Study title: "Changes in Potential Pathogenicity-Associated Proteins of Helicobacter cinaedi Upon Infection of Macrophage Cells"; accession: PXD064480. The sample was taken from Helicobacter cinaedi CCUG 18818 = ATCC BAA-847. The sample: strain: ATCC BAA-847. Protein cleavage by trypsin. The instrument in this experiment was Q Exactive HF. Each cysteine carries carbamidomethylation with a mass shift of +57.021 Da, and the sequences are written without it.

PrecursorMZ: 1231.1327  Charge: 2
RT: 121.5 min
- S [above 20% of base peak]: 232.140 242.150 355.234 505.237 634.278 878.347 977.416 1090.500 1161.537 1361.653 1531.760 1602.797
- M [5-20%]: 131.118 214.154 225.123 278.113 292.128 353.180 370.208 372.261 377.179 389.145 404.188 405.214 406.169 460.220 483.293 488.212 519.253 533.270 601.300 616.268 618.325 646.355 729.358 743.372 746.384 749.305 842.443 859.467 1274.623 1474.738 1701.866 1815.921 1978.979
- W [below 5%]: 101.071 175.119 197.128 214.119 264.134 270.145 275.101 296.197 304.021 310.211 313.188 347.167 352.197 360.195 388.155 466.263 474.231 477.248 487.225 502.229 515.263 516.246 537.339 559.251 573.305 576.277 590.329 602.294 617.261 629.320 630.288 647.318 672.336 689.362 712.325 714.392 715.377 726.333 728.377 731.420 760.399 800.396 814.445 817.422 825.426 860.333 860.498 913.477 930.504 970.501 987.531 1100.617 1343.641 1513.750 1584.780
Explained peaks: 242.150 b2, 232.140 y2, 1602.797 y16, 1361.653 y13, 1531.760 y15, 634.278 y6, 878.347 y8, 1161.537 y11, 977.416 y9, 1090.500 y10, 505.237 y5, 355.234 b3, 749.305 y7, 1274.623 y12, 729.358 y14-NH3 2+, 225.123 b2-NH3, 370.208 int(QIQ), 1815.921 y18, 859.467 b7, 483.293 b4, 405.214 int(IQY), 1474.738 y14, 488.212 y5-NH3, 406.169 int(QYN), 1701.866 y17, 842.443 b7-NH3, 743.372 b6-NH3, 404.188 y4, 616.268 y6-H2O, 646.355 b5, 377.179 int(YNV), 292.128 int(QY), 1978.979 y19, 533.270 int(QIQY), 519.253 int(IQYN), 278.113 int(YN), 214.154 a2, 760.399 b6, 913.477 b8-NH3, 930.504 b8, 175.119 y1, 987.531 b9, 487.225 y5-H2O, 347.167 y3, 860.333 y8-H2O, 970.501 b9-NH3, 1584.780 y16-H2O, 466.263 b4-NH3, 264.134 int(QY-CO), 214.119 int(NV), 101.071 Imm-Q, 1513.750 y15-H2O, 1100.617 b10, 1343.641 y13-H2O
Sequence: IQIQYNVAGLSLALVEDETGDGR
ID confidence: 0.99
Next best: none close
Mods: none; Chemical formula: C106H173N29O38; Calculated monoisotopic mass: 2460.2496 Da; Mass error: +0.5 ppm; Explained intensity: 81%; Bond coverage: 21 of 22; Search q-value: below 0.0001; Protein match: Outer membrane protein (HCBAA847_1133, A0AAI8QH29); Location: 148-170; Species: Helicobacter cinaedi; Observed mass: 2460.251 Da